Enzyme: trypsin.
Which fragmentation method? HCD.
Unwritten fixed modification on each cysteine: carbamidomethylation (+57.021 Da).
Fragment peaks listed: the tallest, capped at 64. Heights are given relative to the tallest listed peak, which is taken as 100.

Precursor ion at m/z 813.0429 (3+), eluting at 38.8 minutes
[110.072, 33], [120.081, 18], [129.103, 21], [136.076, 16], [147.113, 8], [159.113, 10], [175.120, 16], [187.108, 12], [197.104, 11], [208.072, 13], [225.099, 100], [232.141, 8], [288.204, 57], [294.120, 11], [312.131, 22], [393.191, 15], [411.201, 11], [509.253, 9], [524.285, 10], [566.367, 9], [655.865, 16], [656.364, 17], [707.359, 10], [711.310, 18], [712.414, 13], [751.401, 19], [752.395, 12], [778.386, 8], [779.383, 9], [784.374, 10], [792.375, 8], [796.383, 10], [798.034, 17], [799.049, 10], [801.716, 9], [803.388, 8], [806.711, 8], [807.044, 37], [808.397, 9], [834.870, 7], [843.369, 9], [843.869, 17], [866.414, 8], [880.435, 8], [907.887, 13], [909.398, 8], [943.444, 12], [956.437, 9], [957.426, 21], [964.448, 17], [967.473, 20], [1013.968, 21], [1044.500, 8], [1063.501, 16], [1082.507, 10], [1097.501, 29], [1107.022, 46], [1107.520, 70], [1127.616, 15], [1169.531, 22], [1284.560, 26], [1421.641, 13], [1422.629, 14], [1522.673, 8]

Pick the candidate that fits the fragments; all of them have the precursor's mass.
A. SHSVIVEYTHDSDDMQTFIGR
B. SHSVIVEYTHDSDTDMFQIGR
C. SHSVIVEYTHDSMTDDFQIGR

Option B: SHSVIVEYTHDSDTDMFQIGR. The b and y ions that match come to 19 for A, 23 for B and 19 for C.

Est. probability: 0.99
Labelled peaks: y1 (175.120) | y2 (232.141) | y6 (751.401) | y7 (866.414) | y8 (967.473) | y9 (1082.507) | y10 (1169.531) | y11 (1284.560) | y12^2 (711.310) | y13 (1522.673) | y14^2 (843.369) | y15^2 (907.887) | y16^2 (957.426) | y17^2 (1013.968) | y18^2 (1063.501) | y19^2 (1107.022) | b2 (225.099) | b3 (312.131) | b4 (411.201) | b5 (524.285) | b7 (752.395) | b15^2 (843.869) | b16^2 (909.398) | b3-H2O (294.120) | b4-H2O (393.191) | b15-H2O^2 (834.870) | a2 (197.104) | prec-H2O^3 (807.044) | int SV-CO (159.113) | int SV (187.108) | immonium H (110.072) | immonium F (120.081) | immonium Y (136.076) | y19^2 isotope (1107.520)